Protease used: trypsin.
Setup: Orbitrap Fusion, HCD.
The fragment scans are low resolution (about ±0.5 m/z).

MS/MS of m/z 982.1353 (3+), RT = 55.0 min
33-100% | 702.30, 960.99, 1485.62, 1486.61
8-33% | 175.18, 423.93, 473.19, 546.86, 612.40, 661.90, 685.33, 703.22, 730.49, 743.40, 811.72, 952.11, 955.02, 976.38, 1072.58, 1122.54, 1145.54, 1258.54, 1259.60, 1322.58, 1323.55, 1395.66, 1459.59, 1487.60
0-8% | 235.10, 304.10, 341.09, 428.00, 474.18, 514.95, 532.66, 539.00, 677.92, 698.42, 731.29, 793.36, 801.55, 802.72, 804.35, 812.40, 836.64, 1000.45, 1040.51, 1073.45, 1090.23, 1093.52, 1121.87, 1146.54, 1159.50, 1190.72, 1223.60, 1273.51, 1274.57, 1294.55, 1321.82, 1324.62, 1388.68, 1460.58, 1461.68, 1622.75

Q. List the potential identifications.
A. M[Oxidation]RHYEIVFMVHPDQSEQVPGMIER (99%)

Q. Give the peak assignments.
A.
y1 175.18
y6 702.30
y10 1145.54
y11 1273.51
y12 1388.68
y13 1485.62
y13(2+) 743.40
y14 1622.75
y14(2+) 811.72
y17(2+) 1000.45
b6(2+) 423.93
b7(2+) 473.19
b8(2+) 546.86
b9 1223.60
b9(2+) 612.40
b10 1322.58
b10(2+) 661.90
b11 1459.59
b11(2+) 730.49
b17(2+) 1072.58
b18(2+) 1121.87
y6-NH3 685.33
y9-H2O 1040.51
a10 1294.55
parent-H2O(3+) 976.38
y6 M+1 703.22
y10 M+1 1146.54
y11 M+1 1274.57
b10 M+1 1323.55
b11 M+1 1460.58
y13 M+1 1486.61

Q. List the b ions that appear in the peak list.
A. b6, b7, b8, b9, b10, b11, b17 and b18.

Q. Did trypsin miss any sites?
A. 1 found, after R2.

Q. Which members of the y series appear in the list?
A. y1, y6, y10, y11, y12, y13, y14 and y17.

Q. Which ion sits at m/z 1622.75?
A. m/z 1622.75 is labelled y14, which refers to the last 14 residues (HPDQSEQVPGMIER), charge 1+.